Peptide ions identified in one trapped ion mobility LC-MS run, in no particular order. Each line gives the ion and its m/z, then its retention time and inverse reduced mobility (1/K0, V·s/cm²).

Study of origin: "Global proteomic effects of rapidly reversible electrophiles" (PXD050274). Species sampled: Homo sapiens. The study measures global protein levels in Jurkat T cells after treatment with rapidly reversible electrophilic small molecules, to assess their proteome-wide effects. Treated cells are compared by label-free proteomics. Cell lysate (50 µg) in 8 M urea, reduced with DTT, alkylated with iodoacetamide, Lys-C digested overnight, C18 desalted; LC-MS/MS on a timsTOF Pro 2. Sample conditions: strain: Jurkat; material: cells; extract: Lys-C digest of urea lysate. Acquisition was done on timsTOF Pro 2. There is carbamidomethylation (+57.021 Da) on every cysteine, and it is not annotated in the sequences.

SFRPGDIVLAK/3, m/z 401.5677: 30.0 min, 1/K0 0.758
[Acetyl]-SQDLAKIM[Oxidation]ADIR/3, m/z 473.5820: 24.3 min, 1/K0 0.762
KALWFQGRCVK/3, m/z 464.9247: 24.1 min, 1/K0 0.742
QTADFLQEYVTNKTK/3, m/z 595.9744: 33.1 min, 1/K0 0.867
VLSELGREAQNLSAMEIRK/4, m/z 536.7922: 33.7 min, 1/K0 0.799
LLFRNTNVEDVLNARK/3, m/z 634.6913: 32.8 min, 1/K0 0.888
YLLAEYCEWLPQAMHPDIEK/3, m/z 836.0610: 44.5 min, 1/K0 1.000
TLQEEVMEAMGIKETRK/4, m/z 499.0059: 38.2 min, 1/K0 0.731
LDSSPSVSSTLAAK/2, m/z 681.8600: 25.4 min, 1/K0 0.933
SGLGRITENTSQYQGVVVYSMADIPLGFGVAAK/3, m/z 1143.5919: 46.5 min, 1/K0 1.071
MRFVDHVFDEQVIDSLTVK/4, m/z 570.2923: 40.5 min, 1/K0 0.808
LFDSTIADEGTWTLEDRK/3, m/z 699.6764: 36.9 min, 1/K0 0.902
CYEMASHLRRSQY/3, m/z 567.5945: 21.4 min, 1/K0 0.790
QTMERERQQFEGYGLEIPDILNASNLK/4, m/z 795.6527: 42.0 min, 1/K0 0.976
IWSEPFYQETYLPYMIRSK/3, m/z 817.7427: 43.7 min, 1/K0 1.021
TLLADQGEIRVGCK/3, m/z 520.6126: 27.5 min, 1/K0 0.797
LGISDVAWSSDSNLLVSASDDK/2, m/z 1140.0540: 42.7 min, 1/K0 1.227
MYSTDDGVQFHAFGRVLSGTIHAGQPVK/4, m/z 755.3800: 35.5 min, 1/K0 0.978
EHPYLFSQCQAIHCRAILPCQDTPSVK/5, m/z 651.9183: 31.4 min, 1/K0 0.907
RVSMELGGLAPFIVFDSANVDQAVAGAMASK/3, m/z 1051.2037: 51.6 min, 1/K0 1.041
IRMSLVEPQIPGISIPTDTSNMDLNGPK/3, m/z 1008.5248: 43.3 min, 1/K0 1.084
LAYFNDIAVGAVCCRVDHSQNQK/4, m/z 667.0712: 33.6 min, 1/K0 0.868
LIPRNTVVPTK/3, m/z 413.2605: 23.0 min, 1/K0 0.713
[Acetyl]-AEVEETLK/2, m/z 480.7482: 30.5 min, 1/K0 0.790
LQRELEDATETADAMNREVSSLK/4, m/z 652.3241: 35.0 min, 1/K0 0.935
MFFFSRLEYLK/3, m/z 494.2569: 42.0 min, 1/K0 0.736
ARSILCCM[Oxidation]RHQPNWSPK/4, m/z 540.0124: 21.1 min, 1/K0 0.801
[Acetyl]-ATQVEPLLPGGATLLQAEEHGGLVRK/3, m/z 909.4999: 42.2 min, 1/K0 0.984
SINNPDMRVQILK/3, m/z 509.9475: 29.4 min, 1/K0 0.736
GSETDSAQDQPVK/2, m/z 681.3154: 15.2 min, 1/K0 0.892
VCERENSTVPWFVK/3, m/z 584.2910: 33.0 min, 1/K0 0.844
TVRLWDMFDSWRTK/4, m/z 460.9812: 42.4 min, 1/K0 0.737
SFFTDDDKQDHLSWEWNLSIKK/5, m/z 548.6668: 38.5 min, 1/K0 0.792
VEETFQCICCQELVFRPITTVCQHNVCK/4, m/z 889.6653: 37.9 min, 1/K0 1.008
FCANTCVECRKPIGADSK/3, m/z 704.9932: 20.6 min, 1/K0 0.856
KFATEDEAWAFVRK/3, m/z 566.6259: 31.2 min, 1/K0 0.836
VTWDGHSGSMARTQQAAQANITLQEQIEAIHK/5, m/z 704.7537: 32.7 min, 1/K0 0.974
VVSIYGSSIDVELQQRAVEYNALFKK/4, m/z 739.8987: 40.8 min, 1/K0 0.922
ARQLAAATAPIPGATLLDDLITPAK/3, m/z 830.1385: 47.3 min, 1/K0 0.950
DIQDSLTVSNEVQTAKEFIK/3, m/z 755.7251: 40.4 min, 1/K0 0.965
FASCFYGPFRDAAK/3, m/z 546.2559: 32.8 min, 1/K0 0.790
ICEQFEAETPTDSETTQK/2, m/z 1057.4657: 25.9 min, 1/K0 1.135
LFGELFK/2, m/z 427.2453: 38.7 min, 1/K0 0.735